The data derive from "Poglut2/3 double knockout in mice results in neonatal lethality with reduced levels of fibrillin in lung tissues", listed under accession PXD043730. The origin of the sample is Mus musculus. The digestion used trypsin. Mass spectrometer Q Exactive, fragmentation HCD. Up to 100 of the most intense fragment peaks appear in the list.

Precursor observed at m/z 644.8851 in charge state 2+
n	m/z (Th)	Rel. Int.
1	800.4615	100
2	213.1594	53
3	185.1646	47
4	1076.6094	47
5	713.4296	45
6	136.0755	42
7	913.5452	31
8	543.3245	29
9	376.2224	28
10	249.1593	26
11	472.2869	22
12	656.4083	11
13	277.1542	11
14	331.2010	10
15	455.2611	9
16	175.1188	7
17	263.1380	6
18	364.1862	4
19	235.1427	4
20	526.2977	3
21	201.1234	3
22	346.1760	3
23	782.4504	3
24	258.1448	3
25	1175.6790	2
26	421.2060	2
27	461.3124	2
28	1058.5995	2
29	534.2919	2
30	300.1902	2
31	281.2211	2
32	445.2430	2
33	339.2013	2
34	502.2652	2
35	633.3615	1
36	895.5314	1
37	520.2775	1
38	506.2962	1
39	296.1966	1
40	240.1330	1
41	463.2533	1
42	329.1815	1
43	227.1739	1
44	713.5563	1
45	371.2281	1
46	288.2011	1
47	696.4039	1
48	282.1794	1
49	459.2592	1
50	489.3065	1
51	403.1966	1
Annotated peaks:
175.1188,y1
288.2011,y2
472.2869,y4
543.3245,y5
656.4083,y6
713.4296,y7
800.4615,y8
913.5452,y9
1076.6094,y10
1175.6790,y11
213.1594,b2
376.2224,b3
489.3065,b4
633.3615,b6
455.2611,y4-NH3
526.2977,y5-NH3
696.4039,y7-NH3
782.4504,y8-H2O
895.5314,y9-H2O
1058.5995,y10-H2O
185.1646,a2
461.3124,a4
201.1234,int. LS
235.1427,int. VY-CO
240.1330,int. LSG-H2O
249.1593,int. YL-CO
258.1448,int. LSG
263.1380,int. VY
277.1542,int. YL
282.1794,int. IAP
329.1815,int. SGIA
339.2013,int. GIAP
346.1760,int. YLS-H2O
364.1862,int. YLS
371.2281,int. LSGI
421.2060,int. YLSG
463.2533,int. VYLS
136.0755,Imm-Y
First choice: IVYLSGIAPSIR [confident]
Modifications: none
Molecular formula: C60H101N15O16
Monoisotopic mass: 1287.7551 Da
Precursor error: +0.4 ppm
Backbone bonds with an ion: 10 of 11
Source protein: Tenascin (Tnc, Q80YX1)
Position in protein: 1414-1425
Protein's organism: Mus musculus
Residues the ladder does not order: P9-S10